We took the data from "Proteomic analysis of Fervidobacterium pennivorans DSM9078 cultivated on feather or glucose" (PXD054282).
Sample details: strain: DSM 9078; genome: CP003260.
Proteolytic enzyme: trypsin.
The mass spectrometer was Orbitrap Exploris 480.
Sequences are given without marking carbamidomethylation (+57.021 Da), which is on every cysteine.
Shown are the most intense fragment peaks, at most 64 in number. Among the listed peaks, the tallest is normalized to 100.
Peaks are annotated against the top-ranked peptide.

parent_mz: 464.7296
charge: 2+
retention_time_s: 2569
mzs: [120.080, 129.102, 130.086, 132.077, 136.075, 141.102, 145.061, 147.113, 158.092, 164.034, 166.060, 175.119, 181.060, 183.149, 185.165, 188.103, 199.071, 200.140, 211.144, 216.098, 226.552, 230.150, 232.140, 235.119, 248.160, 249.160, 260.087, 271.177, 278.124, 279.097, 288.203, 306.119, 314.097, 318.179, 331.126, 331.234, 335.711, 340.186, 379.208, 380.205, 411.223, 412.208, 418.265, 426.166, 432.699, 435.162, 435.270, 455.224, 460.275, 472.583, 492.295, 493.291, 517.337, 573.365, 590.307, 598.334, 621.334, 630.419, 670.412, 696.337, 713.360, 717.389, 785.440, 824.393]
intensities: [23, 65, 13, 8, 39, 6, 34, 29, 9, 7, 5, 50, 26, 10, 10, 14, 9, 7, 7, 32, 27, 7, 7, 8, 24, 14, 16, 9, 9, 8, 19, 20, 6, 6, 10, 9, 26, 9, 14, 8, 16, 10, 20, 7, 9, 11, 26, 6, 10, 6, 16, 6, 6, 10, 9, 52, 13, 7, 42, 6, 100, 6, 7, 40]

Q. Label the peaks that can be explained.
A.
120.080  F immonium
136.075  Y immonium
158.092  y1-NH3
175.119  y1
188.103  a2
199.071  b2-NH3
216.098  b2
271.177  y2-NH3
279.097  internal-DY
288.203  y2
314.097  b3-NH3
331.126  b3
412.208  y6-H2O(2+)
426.166  internal-DYF
435.270  y3
598.334  y4
696.337  y5-NH3
713.360  y5
824.393  y6-NH3

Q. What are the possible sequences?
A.
1. SQDYFIR	0.99
Likely interfering peptide: SGDPIEALK, 2+, precursor 465.25. Ions: b2 145.061, y1 147.113, b3 260.087, y3 331.234, y4 460.275, y6 670.412, y7 785.440